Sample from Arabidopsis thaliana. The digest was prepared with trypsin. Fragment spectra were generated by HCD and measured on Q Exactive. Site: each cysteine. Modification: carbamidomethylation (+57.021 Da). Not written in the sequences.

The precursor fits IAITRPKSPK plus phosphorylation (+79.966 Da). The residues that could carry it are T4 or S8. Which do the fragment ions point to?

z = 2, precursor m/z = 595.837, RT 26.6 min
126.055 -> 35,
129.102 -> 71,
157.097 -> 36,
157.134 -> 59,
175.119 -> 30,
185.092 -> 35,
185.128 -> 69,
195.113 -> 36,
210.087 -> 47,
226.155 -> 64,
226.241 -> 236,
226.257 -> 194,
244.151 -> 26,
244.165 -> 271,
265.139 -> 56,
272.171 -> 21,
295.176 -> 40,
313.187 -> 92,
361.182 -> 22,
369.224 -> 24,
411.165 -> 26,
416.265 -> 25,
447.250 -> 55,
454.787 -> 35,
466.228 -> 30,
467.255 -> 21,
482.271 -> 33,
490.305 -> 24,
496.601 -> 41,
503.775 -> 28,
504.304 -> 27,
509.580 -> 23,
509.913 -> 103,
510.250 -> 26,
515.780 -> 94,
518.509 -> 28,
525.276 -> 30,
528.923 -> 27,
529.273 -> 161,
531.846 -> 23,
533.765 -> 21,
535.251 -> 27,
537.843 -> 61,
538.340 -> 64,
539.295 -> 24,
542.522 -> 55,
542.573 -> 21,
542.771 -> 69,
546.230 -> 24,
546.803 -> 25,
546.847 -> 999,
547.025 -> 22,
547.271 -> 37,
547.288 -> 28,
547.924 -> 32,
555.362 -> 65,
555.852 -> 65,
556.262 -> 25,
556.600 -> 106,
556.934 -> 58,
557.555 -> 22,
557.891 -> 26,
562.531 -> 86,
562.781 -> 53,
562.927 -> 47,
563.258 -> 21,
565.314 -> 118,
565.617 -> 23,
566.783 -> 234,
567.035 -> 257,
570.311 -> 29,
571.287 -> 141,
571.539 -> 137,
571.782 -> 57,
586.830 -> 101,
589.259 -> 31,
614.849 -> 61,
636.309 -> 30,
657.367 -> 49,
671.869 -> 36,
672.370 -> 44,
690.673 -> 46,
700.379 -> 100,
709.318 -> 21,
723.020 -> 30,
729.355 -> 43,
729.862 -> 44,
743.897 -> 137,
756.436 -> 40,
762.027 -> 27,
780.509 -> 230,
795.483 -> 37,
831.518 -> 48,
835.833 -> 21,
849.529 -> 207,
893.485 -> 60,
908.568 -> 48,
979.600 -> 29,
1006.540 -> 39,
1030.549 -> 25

The modification is located at S8, i.e. IAITRPKS[Phospho]PK. S8 accounts for b5 at 555.362, y5 at 636.309 and b7 at 780.509, which T4 cannot do.

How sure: 99%
Peaks accounted for: 129.102 y1-H2O; 157.134 a2; 185.128 b2; 226.155 y2-H2O; 244.165 y2; 313.187 y3-H3PO4; 411.165 y3; 454.787 y8-H3PO4 2+; 490.305 y9-H3PO4 2+; 503.775 y8 2+; 539.295 y9 2+; 546.847 p-H3PO4 2+; 555.362 b5; 586.830 p-H2O 2+; 636.309 y5; 780.509 b7; 795.483 y7-H3PO4; 849.529 b8-H3PO4; 908.568 y8-H3PO4; 979.600 y9-H3PO4; 1006.540 y8